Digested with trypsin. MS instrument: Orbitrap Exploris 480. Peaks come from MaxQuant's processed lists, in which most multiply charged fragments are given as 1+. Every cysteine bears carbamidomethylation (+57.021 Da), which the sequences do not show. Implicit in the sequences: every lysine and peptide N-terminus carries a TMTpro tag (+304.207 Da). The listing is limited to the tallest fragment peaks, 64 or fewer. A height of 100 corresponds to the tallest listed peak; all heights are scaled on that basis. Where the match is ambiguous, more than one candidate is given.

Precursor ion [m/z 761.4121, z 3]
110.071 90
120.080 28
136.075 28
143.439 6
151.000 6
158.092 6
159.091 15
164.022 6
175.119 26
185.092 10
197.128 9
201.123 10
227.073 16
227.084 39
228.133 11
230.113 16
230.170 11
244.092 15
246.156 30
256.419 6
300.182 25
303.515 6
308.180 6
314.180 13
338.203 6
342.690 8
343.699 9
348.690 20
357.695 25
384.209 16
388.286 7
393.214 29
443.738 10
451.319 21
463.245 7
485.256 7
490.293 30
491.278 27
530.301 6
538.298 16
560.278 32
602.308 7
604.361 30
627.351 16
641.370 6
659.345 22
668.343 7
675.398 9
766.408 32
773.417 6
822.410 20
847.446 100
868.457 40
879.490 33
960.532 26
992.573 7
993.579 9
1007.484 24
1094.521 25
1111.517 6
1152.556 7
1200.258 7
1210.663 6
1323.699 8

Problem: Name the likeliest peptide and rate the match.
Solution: ADIAGDINESLIVELYSR
Probability: 99%

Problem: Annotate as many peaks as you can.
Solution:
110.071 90 none
120.080 28 none
136.075 28 immonium Y
143.439 6 none
151.000 6 none
158.092 6 y1-NH3+
159.091 15 none
164.022 6 none
175.119 26 y1+
185.092 10 none
197.128 9 none
201.123 10 none
227.073 16 none
227.084 39 none
228.133 11 none
230.113 16 none
230.170 11 none
244.092 15 int(AGD)
246.156 30 none
256.419 6 none
300.182 25 none
303.515 6 none
308.180 6 none
314.180 13 none
338.203 6 none
342.690 8 none
343.699 9 none
348.690 20 none
357.695 25 none
384.209 16 none
388.286 7 none
393.214 29 none
443.738 10 none
451.319 21 none
463.245 7 none
485.256 7 none
490.293 30 none
491.278 27 b2+
530.301 6 none
538.298 16 y4+
560.278 32 none
602.308 7 none
604.361 30 b3+
627.351 16 none
641.370 6 none
659.345 22 none
668.343 7 none
675.398 9 b4+
766.408 32 y6+
773.417 6 none
822.410 20 none
847.446 100 b6+
868.457 40 none
879.490 33 y7+
960.532 26 b7+
992.573 7 y8+
993.579 9 y8+ 13C
1007.484 24 none
1094.521 25 none
1111.517 6 none
1152.556 7 none
1200.258 7 none
1210.663 6 none
1323.699 8 none

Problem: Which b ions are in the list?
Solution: b2, b3, b4, b6 and b7.

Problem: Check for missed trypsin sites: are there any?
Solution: None.